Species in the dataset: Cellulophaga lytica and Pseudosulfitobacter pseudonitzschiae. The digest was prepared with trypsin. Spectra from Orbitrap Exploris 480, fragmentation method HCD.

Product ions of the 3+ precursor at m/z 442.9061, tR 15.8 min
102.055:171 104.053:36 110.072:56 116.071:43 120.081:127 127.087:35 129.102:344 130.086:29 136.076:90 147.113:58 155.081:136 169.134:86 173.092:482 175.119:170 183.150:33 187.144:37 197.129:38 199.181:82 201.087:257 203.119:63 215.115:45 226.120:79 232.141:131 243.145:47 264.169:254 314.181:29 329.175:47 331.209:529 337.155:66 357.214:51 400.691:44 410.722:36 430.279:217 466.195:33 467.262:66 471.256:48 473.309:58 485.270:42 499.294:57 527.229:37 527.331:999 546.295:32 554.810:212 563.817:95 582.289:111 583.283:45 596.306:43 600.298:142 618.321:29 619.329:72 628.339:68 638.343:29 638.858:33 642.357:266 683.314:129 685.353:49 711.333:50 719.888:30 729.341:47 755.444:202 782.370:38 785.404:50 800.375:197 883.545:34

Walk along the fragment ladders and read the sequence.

The precursor's neutral mass is 1325.696 Da, given m/z 442.9061 and charge 3+.

y fragments, read from the C-terminus, starting with one water and one proton (19.018):
y1 175.119: +156.101 = R
y2 232.141: +57.022 = G
y3 331.209: +99.068 = V
y4 430.279: +99.070 = V
y5 527.331: +97.052 = P
y6 642.357: +115.026 = D
y7 755.444: +113.087 = L/I
y8 883.545: +128.101 = K
Gap between the last y ion and the whole peptide (MH+): 443.16 = an unassigned stretch

b-ion series, N-terminus onward, starting at 1.007 (a proton):
b2 201.087: +200.080 = possibly A + E, or C + P (order not shown)
b ion 685.353: +484.266 = an unassigned stretch
b ion 800.375: +115.022 = D

Joining the ladders at b 201.087 and y 883.545: 243.08 = possibly D + Q, or E + N (order not shown)

Sequence with mass gaps: {200.080}{243.08}KLDPVVGR. I and L are not distinguished.

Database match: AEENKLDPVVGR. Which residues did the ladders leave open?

Gap 200.080 -> AE (200.080)
Gap 243.08 -> EN (243.086)
Total: 1325.694 Da calculated, 1325.696 Da from the precursor.

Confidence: 0.99
Assignments: 527.331 -> y5, 331.209 -> y3, 173.092 -> a2, 642.357 -> y6, 201.087 -> b2, 264.169 -> y5^2, 430.279 -> y4, 554.810 -> y10-18^2, 755.444 -> y7, 800.375 -> b7, 102.055 -> imm(E), 175.119 -> y1, 232.141 -> y2, 563.817 -> y10^2, 169.134 -> internal-PV-28, 619.329 -> y11-18^2, 628.339 -> y11^2, 499.294 -> y9^2, 357.214 -> internal-KLD, 685.353 -> b6, 471.256 -> internal-NKLD, 243.145 -> internal-NK, 215.115 -> y2-17, 400.691 -> b7^2, 485.270 -> internal-ENKL, 782.370 -> b7-18, 197.129 -> internal-PV, 883.545 -> y8, 314.181 -> y3-17